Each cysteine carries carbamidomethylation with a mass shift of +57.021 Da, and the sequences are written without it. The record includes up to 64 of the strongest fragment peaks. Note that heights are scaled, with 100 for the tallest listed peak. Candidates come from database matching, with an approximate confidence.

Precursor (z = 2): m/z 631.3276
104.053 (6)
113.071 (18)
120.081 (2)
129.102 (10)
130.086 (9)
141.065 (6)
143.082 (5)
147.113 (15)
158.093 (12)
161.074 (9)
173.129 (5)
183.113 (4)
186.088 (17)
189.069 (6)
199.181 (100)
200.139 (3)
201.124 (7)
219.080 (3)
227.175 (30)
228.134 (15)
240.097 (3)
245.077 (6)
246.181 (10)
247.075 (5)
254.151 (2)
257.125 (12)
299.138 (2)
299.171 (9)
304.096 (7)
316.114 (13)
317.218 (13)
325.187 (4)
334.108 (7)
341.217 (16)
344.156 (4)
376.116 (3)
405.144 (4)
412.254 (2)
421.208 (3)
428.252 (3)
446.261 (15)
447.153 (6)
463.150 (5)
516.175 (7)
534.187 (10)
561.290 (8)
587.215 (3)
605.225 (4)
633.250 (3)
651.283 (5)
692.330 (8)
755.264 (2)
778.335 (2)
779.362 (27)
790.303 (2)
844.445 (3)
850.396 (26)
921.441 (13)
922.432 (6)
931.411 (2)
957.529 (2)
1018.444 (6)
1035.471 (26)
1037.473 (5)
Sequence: IINARYCSHK
Confidence: 90%
Theoretical neutral mass: 1260.6397 Da
Bond coverage: 4 of 9
Neutral mass: 1260.641 Da
Explained peaks: 129.102 -> y1-H2O | 130.086 -> y1-NH3 | 147.113 -> y1 | 158.093 -> int. NA-CO | 186.088 -> int. NA | 199.181 -> a2 | 200.139 -> int. IN-CO | 227.175 -> b2 | 228.134 -> int. IN | 299.171 -> int. INA | 341.217 -> b3 | 412.254 -> b4 | 850.396 -> y6 | 921.441 -> y7 | 1018.444 -> y8-NH3 | 1035.471 -> y8

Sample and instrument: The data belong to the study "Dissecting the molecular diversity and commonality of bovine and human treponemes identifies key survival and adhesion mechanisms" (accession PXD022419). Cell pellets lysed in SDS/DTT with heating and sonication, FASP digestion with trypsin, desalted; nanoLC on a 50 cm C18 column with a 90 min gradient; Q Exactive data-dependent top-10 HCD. The sample: organism: Treponema pedis; material: cell pellet. Protein digestion was performed with trypsin. Data were collected on Q Exactive.